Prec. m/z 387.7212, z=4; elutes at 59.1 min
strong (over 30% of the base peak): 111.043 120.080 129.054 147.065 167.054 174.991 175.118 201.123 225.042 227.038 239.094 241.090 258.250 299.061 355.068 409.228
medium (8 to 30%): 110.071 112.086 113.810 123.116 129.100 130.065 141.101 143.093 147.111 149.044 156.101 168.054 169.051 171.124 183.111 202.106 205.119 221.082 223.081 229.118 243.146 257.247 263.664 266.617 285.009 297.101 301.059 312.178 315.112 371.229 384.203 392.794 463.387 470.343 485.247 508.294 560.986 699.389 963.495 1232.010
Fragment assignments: y1 +R = 175.118; y2 +H = 312.178; y3 +P = 409.228; y3++ = 205.119; y4 +V = 508.294; b2 +DI = 229.118; a2 = 201.123; int(VFH) = 384.203; int(VFHT) = 485.247; imm(H) = 110.071; imm(R-NH3) = 112.086; imm(F) = 120.080
Leading candidate: DIVFHTTLLVPHR, 90%
Mods: none
Elemental formula: C72H114N20O18
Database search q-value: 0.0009
Protein match: Antitoxin SocA-like Panacea domain-containing protein (NITMOv2_0917, A0A0K2G8Q2)
Location: 152-164
Observed mass: 1546.856 Da
Stretches of unproven order: D1-I2, V3-L9

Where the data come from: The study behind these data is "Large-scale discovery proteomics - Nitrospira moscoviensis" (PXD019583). The sample was sourced from Nitrospira moscoviensis. Sample conditions: run type: fraction series; strain: M-1; genome: NZ_CP011801.1; material: cells; medium: NOB mineral salts medium with nitrite; setting: membrane bioreactor, steady state; extract: soluble protein fraction, high pH reversed-phase fractionated; fraction: high pH fraction 8. Proteins were cut into peptides with trypsin. Analysis was carried out on Q Exactive.